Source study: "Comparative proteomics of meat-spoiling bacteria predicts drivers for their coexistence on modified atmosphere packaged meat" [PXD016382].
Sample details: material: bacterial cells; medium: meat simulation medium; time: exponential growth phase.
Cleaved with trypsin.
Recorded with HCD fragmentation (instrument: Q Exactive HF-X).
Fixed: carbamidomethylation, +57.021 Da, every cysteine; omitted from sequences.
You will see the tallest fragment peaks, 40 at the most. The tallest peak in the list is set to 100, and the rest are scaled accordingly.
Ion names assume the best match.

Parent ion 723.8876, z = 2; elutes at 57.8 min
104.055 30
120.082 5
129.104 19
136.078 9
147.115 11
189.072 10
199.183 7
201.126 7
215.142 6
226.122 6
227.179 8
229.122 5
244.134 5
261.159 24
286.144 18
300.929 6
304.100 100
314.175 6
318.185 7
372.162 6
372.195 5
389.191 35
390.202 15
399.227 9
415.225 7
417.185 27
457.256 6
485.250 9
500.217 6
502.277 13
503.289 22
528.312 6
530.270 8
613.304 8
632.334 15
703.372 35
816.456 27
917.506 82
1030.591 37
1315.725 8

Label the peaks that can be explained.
{"Imm-M": 104.055, "y1-H2O": 129.104, "y1": 147.115, "b2": 189.072, "int. LL-CO": 199.183, "int. DL-CO": 201.126, "int. LT": 215.142, "int. LL": 227.179, "int. DL": 229.122, "y2-NH3": 244.134, "y2": 261.159, "int. GDL": 286.144, "b3": 304.100, "int. LAE": 314.175, "y3-H2O": 372.195, "a4": 389.191, "y3": 390.202, "int. GDLL": 399.227, "int. TLAE": 415.225, "b4": 417.185, "a5": 502.277, "y4": 503.289, "b5": 530.270, "b6-H2O": 613.304, "y5": 632.334, "y6": 703.372, "y7": 816.456, "y8": 917.506, "y9": 1030.591, "y12": 1315.725}

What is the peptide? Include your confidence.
{"MGDLLTLAELENK": "99%"}

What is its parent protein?
Transcription termination factor Rho (rho, A0A2R7ZVK2, Carnobacterium divergens), residues 1 to 13.